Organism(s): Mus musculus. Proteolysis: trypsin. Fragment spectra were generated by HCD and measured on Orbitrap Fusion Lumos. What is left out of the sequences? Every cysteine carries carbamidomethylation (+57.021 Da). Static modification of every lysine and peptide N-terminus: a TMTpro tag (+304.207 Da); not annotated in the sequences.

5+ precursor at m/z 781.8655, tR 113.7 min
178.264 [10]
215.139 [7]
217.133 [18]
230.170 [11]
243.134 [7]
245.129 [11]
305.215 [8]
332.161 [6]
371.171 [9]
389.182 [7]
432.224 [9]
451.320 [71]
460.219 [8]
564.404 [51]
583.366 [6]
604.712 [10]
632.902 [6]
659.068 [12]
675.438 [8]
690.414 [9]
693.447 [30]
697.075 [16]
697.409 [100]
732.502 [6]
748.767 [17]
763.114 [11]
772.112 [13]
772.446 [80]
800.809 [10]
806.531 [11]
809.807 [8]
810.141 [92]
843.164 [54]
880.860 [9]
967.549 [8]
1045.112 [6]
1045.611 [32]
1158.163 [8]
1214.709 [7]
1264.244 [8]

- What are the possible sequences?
  #1 IKEWVDKYDPGALVIPFSGALELK (99%)

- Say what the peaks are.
  - 697.409: b9+++
- 810.141: b13+++
- 772.446: b12+++
- 451.320: y1
- 843.164: b14+++
- 564.404: y2
- 1045.611: b9++
- 693.447: y3
- 217.133: int PF-CO
- 748.767: b11+++
- 659.068: b8+++
- 806.531: y4
- 245.129: int PF
- 604.712: b7+++
- 690.414: b6++
- 880.860: b15+++
- 1158.163: b12++
- 1264.244: b14++
- 675.438: y3-H2O
- 305.215: whole tag
- 460.219: int PFSGA
- 1214.709: b13++
- 389.182: int PFSG
- 243.134: int LE
- 215.139: int LE-CO
- 332.161: int PFS
- 632.902: b5++
- 583.366: b4++

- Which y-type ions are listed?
  y1, y2, y3 and y4.

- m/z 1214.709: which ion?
  The signal at m/z 1214.709 corresponds to b13++, namely the first 13 residues (IKEWVDKYDPGAL), charge 2+.